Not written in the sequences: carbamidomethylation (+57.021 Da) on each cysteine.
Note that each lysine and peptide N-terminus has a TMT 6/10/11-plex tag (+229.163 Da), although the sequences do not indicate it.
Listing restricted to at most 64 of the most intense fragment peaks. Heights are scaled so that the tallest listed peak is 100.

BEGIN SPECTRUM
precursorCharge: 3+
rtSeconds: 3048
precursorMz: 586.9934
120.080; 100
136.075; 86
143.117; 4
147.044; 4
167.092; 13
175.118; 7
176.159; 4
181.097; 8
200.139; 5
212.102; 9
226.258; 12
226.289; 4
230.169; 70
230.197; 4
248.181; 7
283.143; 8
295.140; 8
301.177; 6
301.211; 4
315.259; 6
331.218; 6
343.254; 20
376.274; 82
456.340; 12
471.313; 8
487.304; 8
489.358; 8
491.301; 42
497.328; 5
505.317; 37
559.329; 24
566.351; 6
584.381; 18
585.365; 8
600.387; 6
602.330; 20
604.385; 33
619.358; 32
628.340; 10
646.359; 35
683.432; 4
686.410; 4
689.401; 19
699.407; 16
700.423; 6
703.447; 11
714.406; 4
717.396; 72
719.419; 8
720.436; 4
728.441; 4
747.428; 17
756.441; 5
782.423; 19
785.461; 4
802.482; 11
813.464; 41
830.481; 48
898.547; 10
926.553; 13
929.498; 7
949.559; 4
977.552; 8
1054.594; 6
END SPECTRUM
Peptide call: TLDSALFYQDK
Confidence in the match: 0.99
Modifications: only the fixed ones
Calculated mass: 1757.9605 Da
Precursor mass error: -1.2 ppm
Backbone bonds with an ion: 9 of 10
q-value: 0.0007
Protein: Ubiquitin carboxyl-terminal hydrolase 24 (USP24, Q9UPU5)
Location: 2245-2255
Protein's organism: Homo sapiens
Observed mass: 1757.958 Da
Peak identities:
120.08 immonium F
136.08 immonium Y
376.27 y1
717.40 b5
230.17 tag ion
830.48 b6
491.30 y2
646.36 b4
619.36 y3
559.33 b3
602.33 y3-NH3
689.40 a5
782.42 y4
802.48 a6
977.55 b7
929.50 y5
301.18 y3-H2O++
331.22 b1
949.56 a7

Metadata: Taxonomy: Homo sapiens. The sample: strain: SaOS-2; material: osteosarcoma cells; tmt mix: MST4 overexpression and empty vector control, three replicates each. The sample was digested using trypsin. Tandem mass spectra were obtained on Orbitrap Fusion by means of HCD fragmentation.